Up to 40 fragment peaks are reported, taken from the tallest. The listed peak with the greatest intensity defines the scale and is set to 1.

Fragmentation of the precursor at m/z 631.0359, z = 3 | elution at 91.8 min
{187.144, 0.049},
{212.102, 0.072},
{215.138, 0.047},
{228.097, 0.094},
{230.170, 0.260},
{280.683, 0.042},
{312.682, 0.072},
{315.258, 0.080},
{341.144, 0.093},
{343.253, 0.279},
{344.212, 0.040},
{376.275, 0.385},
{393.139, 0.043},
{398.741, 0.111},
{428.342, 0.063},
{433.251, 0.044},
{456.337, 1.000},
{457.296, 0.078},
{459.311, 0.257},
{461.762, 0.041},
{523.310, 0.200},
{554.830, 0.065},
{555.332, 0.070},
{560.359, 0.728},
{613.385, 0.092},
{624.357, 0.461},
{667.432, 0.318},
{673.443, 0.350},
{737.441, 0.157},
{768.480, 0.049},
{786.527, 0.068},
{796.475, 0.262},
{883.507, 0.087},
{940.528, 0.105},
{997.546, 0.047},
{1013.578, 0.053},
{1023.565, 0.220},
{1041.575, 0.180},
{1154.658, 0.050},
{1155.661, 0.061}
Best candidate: (+229.16)-IIPNESGTLITM(+15.99)K(+229.16)
Confidence in the match: 99%
Next best: none
Modified residues: a TMT 6/10/11-plex tag on the N-terminus, oxidation on M12 and a TMT 6/10/11-plex tag on K13 | Elemental formula: C78[13C]8H149N17[15N]2O25S | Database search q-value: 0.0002 | Order taken from the database: P3-N4
What each peak is:
{187.144, 0.049} = internal TL-CO,
{212.102, 0.072} = internal PN,
{215.138, 0.047} = internal TL,
{228.097, 0.094} = unknown,
{230.170, 0.260} = whole tag,
{280.683, 0.042} = y3-CH4SO++,
{312.682, 0.072} = y3++,
{315.258, 0.080} = a1+,
{341.144, 0.093} = internal PNE,
{343.253, 0.279} = b1+,
{344.212, 0.040} = unknown,
{376.275, 0.385} = y1+,
{393.139, 0.043} = unknown,
{398.741, 0.111} = unknown,
{428.342, 0.063} = a2+,
{433.251, 0.044} = unknown,
{456.337, 1.000} = b2+,
{457.296, 0.078} = unknown,
{459.311, 0.257} = y2-CH4SO+,
{461.762, 0.041} = unknown,
{523.310, 0.200} = y2+,
{554.830, 0.065} = unknown,
{555.332, 0.070} = unknown,
{560.359, 0.728} = y3-CH4SO+,
{613.385, 0.092} = unknown,
{624.357, 0.461} = y3+,
{667.432, 0.318} = b4+,
{673.443, 0.350} = y4-CH4SO+,
{737.441, 0.157} = y4+,
{768.480, 0.049} = a5+,
{786.527, 0.068} = y5-CH4SO+,
{796.475, 0.262} = b5+,
{883.507, 0.087} = b6+,
{940.528, 0.105} = b7+,
{997.546, 0.047} = unknown,
{1013.578, 0.053} = a8+,
{1023.565, 0.220} = b8-H2O+,
{1041.575, 0.180} = b8+,
{1154.658, 0.050} = b9+,
{1155.661, 0.061} = b9+ 13C

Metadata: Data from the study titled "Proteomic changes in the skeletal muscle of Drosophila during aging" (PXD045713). Organism(s): Drosophila melanogaster. Recorded for this sample: run type: fraction series; strain: w1118; material: thorax (skeletal muscle), male; mixed conditions: age 1 week and 8 weeks; fraction: 5. Enzyme used for proteolysis: trypsin. The instrument in this experiment was Orbitrap Fusion; ions were fragmented by HCD.